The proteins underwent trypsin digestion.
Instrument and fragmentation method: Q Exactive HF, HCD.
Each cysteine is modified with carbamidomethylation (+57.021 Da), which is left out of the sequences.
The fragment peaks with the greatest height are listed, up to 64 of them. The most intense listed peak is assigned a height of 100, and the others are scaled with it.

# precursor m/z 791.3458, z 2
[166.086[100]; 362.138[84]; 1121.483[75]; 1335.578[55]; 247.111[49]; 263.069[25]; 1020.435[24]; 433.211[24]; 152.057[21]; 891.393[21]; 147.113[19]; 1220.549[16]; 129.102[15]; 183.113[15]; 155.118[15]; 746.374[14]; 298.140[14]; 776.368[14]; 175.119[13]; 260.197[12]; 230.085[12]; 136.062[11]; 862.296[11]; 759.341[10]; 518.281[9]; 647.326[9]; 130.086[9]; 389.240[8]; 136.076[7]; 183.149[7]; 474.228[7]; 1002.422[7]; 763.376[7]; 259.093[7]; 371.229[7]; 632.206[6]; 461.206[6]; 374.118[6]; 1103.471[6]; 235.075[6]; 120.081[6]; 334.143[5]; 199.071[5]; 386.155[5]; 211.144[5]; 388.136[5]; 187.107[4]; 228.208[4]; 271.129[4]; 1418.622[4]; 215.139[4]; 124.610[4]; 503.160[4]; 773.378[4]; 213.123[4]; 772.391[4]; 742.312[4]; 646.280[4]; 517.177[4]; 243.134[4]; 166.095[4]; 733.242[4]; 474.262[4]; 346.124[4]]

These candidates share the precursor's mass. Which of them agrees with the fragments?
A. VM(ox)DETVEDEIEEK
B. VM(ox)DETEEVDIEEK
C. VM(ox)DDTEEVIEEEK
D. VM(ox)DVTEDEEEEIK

Best fit: D
Matches among the b and y ions: 8 for A, 6 for B, 6 for C and 14 for D.

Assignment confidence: 99%
Ions assigned:
ion	m/z
y1	147.113
y2	260.197
y3	389.240
y4	518.281
y5	647.326
y6	776.368
y7	891.393
y8	1020.435
y9	1121.483
y10	1220.549
y11	1335.578
b2	247.111
b3	362.138
b4	461.206
y1-18	129.102
y1-17	130.086
y3-18	371.229
y6-17	759.341
y8-18	1002.422
y9-18	1103.471
y12-64	1418.622
b2-64	183.113
b3-64	298.140
a3	334.143
a4	433.211
internal-EI-28	215.139
internal-M(ox)D-28	235.075
internal-EI	243.134
internal-EE	259.093
internal-M(ox)D	263.069
internal-TED	346.124
internal-EDE	374.118
internal-EEE	388.136
internal-EDEE	503.160
internal-EEEE	517.177